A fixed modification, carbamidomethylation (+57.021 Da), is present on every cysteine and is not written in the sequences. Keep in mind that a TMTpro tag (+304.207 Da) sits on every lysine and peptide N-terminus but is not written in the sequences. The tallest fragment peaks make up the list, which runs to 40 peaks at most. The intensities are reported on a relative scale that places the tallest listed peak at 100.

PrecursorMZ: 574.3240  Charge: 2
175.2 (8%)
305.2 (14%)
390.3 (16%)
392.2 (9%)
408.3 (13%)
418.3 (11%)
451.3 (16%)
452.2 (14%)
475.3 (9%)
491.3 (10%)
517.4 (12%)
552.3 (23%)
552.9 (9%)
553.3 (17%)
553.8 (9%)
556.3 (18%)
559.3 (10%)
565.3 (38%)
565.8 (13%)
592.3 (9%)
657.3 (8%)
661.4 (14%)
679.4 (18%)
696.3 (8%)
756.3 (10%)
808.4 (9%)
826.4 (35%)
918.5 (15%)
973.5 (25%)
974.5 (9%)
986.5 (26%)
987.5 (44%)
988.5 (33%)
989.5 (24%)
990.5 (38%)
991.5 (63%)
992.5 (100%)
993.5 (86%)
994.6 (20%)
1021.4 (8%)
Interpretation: SVTSFFR - 0.99
Formula: C47[13C]7H83N11[15N]2O14 | Precursor error: -2.0 ppm | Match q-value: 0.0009 | Protein: Diablo IAP-binding mitochondrial protein (DIABLO, Q9NR28) | Taxon: Homo sapiens | Precursor neutral mass: 1146.633 Da | Stretches of unproven order: none
Fragment matches: 565.3 parent-H2O^2+ | 826.4 b5 | 973.5 b6 | 679.4 b4 | 556.3 y4 | 451.3 y3-H2O | 661.4 b4-H2O | 305.2 y2-NH3 | 756.3 y6 | 491.3 b2 | 808.4 b5-H2O | 974.5 b6 isotope | 592.3 b3 | 392.2 b1 | 175.2 y1 | 657.3 y5

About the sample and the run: The sample material stems from Homo sapiens. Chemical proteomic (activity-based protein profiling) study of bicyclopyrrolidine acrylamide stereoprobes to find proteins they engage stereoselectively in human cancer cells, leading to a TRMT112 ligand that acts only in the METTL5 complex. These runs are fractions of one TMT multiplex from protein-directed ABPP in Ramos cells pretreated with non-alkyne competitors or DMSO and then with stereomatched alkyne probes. The sample: strain: Ramos; material: cells; extract: streptavidin enrichment of probe-labelled proteins (protein-directed ABPP); method: TMT multiplex, MS3, Orbitrap; multiplexed conditions: DMSO or competitors FWG-1A, FWG-1B, FWG-2A, FWG-2B (50 µM, 3 h) followed by alkyne probes FWG-3A, FWG-3B, FWG-4A, FWG-4B (10 µM, 1 h); fraction: 10. Enzyme: trypsin. Peptides were fragmented with CID. Fragment m/z values are accurate only to about 0.5.